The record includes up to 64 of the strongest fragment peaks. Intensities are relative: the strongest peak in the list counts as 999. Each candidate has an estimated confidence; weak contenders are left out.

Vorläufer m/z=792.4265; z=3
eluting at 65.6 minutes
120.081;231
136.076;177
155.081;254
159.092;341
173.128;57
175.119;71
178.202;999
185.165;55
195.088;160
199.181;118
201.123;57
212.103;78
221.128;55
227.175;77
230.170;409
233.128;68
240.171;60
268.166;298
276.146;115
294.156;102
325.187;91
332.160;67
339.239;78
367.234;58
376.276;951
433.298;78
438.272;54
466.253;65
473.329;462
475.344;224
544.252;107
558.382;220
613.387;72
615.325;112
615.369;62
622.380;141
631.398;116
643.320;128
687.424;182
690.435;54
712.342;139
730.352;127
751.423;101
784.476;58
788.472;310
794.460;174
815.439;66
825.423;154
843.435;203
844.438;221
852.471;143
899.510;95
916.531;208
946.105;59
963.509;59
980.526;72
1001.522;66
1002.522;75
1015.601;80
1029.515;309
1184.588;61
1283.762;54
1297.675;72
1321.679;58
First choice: HGVSYVSLWPGLVQTEM[Oxidation]VK[TMT6plex]
Assignment confidence: confident
Not ruled out: none close
Modified residues: oxidation on M17 and a TMT 6/10/11-plex tag on K19 | Elemental formula: C106[13C]4H172N25[15N]O30S | Monoisotopic mass: 2374.2558 Da | Mass error: +0.8 ppm | Residues the ladder does not order: H1-G2, S4-Y5, P10-V13
Assignments:
120.081;231 <unknown>
136.076;177 <immonium Y>
155.081;254 <unknown>
159.092;341 <immonium W>
173.128;57 <unknown>
175.119;71 <unknown>
178.202;999 <unknown>
185.165;55 <unknown>
195.088;160 <b_2>
199.181;118 <unknown>
201.123;57 <unknown>
212.103;78 <unknown>
221.128;55 <unknown>
227.175;77 <unknown>
230.170;409 <whole tag>
233.128;68 <unknown>
240.171;60 <unknown>
268.166;298 <int PGL>
276.146;115 <b_3-H2O>
294.156;102 <b_3>
325.187;91 <unknown>
332.160;67 <unknown>
339.239;78 <unknown>
367.234;58 <int PGLV>
376.276;951 <y_1>
433.298;78 <unknown>
438.272;54 <unknown>
466.253;65 <unknown>
473.329;462 <unknown>
475.344;224 <y_2>
544.252;107 <b_5>
558.382;220 <y_3-CH4SO>
613.387;72 <unknown>
615.325;112 <a_6>
615.369;62 <unknown>
622.380;141 <y_3>
631.398;116 <unknown>
643.320;128 <b_6>
687.424;182 <y_4-CH4SO>
690.435;54 <unknown>
712.342;139 <b_7-H2O>
730.352;127 <b_7>
751.423;101 <y_4>
784.476;58 <unknown>
788.472;310 <y_5-CH4SO>
794.460;174 <unknown>
815.439;66 <a_8>
825.423;154 <b_8-H2O>
843.435;203 <b_8>
844.438;221 <unknown>
852.471;143 <y_5>
899.510;95 <unknown>
916.531;208 <y_6-CH4SO>
946.105;59 <unknown>
963.509;59 <y_6-NH3>
980.526;72 <y_6>
1001.522;66 <a_9>
1002.522;75 <a_9 isotope>
1015.601;80 <y_7-CH4SO>
1029.515;309 <b_9>
1184.588;61 <unknown>
1283.762;54 <unknown>
1297.675;72 <unknown>
1321.679;58 <unknown>

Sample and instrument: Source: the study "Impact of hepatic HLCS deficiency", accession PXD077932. The sample under study is from Mus musculus. Conditions of this sample: run type: fraction series; material: liver; genotype: Hlcs floxed; time: 24 h fasted; tmt mix: eGFP-injected control and iCre-injected Hlcs liver knockout; fraction: 6. The protease used was trypsin. Note that the data were acquired on Orbitrap Fusion Lumos with HCD fragmentation.